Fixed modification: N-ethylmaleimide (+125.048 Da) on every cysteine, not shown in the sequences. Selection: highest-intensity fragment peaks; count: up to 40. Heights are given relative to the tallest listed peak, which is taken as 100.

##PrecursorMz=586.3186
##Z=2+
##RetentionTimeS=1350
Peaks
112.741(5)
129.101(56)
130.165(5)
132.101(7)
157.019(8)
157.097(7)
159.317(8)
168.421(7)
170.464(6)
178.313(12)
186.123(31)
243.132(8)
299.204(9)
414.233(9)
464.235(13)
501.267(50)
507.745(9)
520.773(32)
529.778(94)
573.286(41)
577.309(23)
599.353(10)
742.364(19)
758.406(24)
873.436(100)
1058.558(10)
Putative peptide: IGKDGKPSQEL - 0.99
Mods: none | Molecular formula: C50H86N14O18 | Error: -1.5 ppm | Intensity explained: 74% | Neutral mass: 1170.623 Da
Identified fragments:
y1 +L 132.10
y5 573.29
y7 +GK 758.41
y8 +D 873.44
y9++ +K 501.27
y10 +G 1058.56
y10++ 529.78
b3 +IGK 299.20
b4 +D 414.23
b6 +GK 599.35
b10++ 520.77
y2-H2O 243.13
prec-H2O++ 577.31
internal GK 186.12

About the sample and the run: Species in the dataset: Yarrowia lipolytica and Rhodotorula toruloides. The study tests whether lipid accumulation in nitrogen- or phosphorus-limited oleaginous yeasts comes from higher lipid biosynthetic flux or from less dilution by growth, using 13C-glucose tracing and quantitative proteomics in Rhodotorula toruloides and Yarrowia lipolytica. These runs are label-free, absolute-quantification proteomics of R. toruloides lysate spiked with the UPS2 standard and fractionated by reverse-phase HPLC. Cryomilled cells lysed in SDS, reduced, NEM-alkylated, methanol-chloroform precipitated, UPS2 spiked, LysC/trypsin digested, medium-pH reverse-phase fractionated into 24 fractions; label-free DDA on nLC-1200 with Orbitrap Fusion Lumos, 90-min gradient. Sample details: strain: IFO0880; material: cells; method: label-free data-dependent acquisition, Orbitrap Fusion Lumos. Proteolysis: trypsin. Fragmented by HCD.